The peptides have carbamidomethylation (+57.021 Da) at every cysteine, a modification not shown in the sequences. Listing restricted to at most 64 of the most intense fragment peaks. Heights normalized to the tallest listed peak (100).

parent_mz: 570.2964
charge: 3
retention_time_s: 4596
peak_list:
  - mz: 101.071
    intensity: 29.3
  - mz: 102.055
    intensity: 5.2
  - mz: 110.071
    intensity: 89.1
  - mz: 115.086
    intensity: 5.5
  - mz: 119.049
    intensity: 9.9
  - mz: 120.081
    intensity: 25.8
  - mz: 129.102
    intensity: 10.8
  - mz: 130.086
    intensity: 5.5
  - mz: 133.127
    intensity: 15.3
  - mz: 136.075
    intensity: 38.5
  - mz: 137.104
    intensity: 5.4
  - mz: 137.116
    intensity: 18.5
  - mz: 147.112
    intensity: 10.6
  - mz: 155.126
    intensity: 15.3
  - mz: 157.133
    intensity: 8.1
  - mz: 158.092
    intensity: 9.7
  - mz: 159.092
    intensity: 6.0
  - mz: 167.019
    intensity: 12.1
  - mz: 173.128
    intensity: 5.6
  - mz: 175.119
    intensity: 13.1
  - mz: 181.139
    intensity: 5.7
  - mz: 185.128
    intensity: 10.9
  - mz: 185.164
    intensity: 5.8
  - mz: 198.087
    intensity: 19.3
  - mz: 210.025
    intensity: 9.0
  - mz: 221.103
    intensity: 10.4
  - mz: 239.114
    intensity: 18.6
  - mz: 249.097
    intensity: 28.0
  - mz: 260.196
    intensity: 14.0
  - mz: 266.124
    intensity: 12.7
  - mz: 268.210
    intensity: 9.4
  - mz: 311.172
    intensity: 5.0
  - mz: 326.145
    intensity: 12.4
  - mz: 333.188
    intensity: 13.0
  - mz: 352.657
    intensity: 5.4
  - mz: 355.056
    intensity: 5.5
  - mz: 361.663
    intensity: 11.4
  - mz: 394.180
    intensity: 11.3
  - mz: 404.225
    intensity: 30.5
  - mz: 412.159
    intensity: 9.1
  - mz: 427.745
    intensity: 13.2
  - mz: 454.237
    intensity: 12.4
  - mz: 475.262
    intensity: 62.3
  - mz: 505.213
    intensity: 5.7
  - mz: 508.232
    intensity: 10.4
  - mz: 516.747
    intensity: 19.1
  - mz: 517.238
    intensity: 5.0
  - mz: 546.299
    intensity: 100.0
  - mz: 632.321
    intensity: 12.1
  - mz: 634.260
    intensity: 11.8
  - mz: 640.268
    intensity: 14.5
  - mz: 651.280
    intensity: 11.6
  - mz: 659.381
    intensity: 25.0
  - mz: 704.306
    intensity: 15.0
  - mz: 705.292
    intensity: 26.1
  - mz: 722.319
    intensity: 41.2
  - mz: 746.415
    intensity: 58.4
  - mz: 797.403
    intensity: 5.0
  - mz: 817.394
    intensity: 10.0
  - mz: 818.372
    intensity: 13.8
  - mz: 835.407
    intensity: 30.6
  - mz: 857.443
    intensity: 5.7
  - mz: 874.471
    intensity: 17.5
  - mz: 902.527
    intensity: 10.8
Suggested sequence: QHQQEALQSLAAATGR
Reliability: very high
Modified residues: none | Molecular formula: C70H117N25O25 | Theoretical neutral mass: 1707.8652 Da | Mass error: +1.2 ppm | Share of listed intensity explained: 67% | Protein match: Solute carrier family 35 member E2B (SLC35E2B, P0CK96) | Organism: Homo sapiens | Measured neutral mass: 1707.867 Da
Peak identities:
175.119  y1
333.188  y3
404.225  y4
475.262  y5
546.299  y6
659.381  y7
746.415  y8
874.471  y9
266.124  b2
394.180  b3
651.280  b5
326.145  b5^2
722.319  b6
361.663  b6^2
835.407  b7
158.092  y1-NH3
857.443  y9-NH3
249.097  b2-NH3
505.213  b4-NH3
634.260  b5-NH3
704.306  b6-H2O
705.292  b6-NH3
352.657  b6-H2O^2
817.394  b7-H2O
818.372  b7-NH3
516.747  b9-H2O^2
517.238  b9-NH3^2
101.071  a1
157.133  int(AL-CO)
185.128  int(AL)
102.055  immonium E
110.071  immonium H

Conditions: Sample: Homo sapiens. Sample conditions: material: cultured cells; method: SILAC triplex (light, medium, heavy), Q Exactive HCD DDA; mixed cell types: embryonic stem cells, embryonic stem cell-derived MSC, bone marrow-derived MSC; extract: nuclear protein fraction; fraction: 7. The protease used was trypsin. Tandem mass spectra were obtained by HCD.